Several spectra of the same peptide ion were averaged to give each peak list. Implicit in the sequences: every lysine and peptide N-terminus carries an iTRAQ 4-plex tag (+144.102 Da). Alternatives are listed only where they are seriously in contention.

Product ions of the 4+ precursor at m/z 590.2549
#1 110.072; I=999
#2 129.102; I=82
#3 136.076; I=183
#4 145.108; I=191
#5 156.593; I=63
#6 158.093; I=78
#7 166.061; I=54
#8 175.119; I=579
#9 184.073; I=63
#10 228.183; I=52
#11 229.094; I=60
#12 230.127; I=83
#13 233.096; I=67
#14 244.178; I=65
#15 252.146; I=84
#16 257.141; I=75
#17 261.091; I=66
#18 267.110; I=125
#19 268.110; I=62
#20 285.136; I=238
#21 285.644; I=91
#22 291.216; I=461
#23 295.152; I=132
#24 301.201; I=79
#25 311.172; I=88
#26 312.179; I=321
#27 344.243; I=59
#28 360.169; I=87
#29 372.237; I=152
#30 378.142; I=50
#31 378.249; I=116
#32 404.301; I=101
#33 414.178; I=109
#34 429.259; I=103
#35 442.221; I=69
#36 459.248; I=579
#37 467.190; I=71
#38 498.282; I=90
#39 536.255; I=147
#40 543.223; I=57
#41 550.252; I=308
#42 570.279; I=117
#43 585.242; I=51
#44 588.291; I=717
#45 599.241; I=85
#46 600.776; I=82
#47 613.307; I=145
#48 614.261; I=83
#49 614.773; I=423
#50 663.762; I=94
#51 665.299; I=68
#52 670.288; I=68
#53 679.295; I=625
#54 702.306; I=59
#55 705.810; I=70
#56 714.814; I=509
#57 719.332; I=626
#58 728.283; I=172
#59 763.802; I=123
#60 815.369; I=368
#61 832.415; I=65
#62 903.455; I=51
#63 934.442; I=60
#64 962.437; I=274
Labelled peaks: 175.12: y1 +R | 312.18: y2 +H | 156.59: y2 2+ | 459.25: y3 +F | 230.13: y3 2+ | 588.29: y4 +E | 719.33: y5 +M | 360.17: y5 2+ | 832.42: y6 +I | 903.46: y7 +A | 244.18: b1 +V | 301.20: b2 +G | 372.24: b3 +A | 429.26: b4 +G | 599.24: b10 2+ | 663.76: b11 2+ +E | 728.28: b12 2+ +E | 763.80: b13 2+ +A | 158.09: y1-NH3 | 295.15: y2-NH3 | 442.22: y3-NH3 | 570.28: y4-H2O | 285.64: y4-H2O 2+ | 702.31: y5-NH3 | 498.28: b5-H3PO4 | 613.31: b6-H3PO4 | 815.37: b8-H3PO4 | 962.44: b9-H3PO4 | 550.25: b10-H3PO4 2+ | 614.77: b11-H3PO4 2+ | 679.30: b12-H3PO4 2+ | 714.81: b13-H3PO4 2+ | 344.24: a3 | 233.10: int(ME-CO) | 257.14: int(FH-CO) | 261.09: int(ME) | 267.11: int(HE) | 285.14: int(FH) | 414.18: int(FHE) | 467.19: int(HEEA) | 543.22: int(FHEE) | 110.07: immonium H | 145.11: cleaved tag
Sequence: VGAGS[Phospho]DSDFHEEAIMEFHR - 0.65; else VGAGSDS[Phospho]DFHEEAIMEFHR - 0.30
Too few site-determining ions to place the modification firmly.

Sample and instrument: The sample under study is from Plasmodium falciparum. Tandem mass spectra were obtained by HCD.